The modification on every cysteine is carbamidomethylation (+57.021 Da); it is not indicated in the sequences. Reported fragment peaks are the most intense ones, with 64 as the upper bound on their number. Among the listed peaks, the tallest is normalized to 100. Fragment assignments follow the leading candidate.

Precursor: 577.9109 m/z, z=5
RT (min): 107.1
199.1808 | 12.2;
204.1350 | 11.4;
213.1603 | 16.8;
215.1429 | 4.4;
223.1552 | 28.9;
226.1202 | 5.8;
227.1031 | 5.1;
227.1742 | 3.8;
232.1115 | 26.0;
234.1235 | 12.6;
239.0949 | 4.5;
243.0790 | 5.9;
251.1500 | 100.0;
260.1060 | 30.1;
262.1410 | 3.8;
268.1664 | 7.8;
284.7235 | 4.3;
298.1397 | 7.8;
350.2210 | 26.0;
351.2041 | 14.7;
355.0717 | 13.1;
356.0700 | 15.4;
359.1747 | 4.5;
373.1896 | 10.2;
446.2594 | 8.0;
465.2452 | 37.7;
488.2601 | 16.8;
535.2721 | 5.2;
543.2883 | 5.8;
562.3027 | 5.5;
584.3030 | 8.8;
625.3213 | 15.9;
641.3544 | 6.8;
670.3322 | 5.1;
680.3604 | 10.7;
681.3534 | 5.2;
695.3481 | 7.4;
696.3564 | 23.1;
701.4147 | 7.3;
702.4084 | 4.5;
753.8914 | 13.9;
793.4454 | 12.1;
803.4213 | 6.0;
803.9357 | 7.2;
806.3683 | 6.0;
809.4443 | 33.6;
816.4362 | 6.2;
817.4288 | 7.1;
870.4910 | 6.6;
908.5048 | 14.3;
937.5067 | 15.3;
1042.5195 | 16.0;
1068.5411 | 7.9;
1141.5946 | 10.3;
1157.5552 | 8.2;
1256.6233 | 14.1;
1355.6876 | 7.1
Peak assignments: y2 (204.1350), y3 (351.2041), y4 (488.2601), y5 (625.3213), y6 (696.3564), y7 (809.4443), y8 (908.5048), y9 (1068.5411), y10++ (584.3030), b2 (251.1500), b3 (350.2210), b4 (465.2452), b5 (562.3027), b7 (806.3683), b13++ (753.8914), b14++ (803.4213), a2 (223.1552), int. LL-CO (199.1808), int. VL (213.1603), int. PE (227.1031), int. LL (227.1742), int. VC-CO (232.1115), int. VC (260.1060), int. VCV (359.1747), int. LVC (373.1896)
Rank 1: LHVDPEN[+0.9840]FRLLGNVLVCVLAHHFGK
Confidence: 0.80
Could also be: LHVDPENFRLLGN[+0.9840]VLVCVLAHHFGK, probability 0.15
Precursor neutral mass: 2884.518 Da

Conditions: Derived from Homo sapiens. Wound fluid proteins separated by gel; gel regions excised, reduced, alkylated, in-gel trypsin digested; retention time peptide standards spiked; nano-LC with trap column, 90 min gradient; Q Exactive HF data-dependent acquisition, label-free. Sample conditions: material: wound fluid; clinical group: fingertip amputation wound; treatment: silicone finger cap. Proteolysis: trypsin. Measured on Q Exactive HF.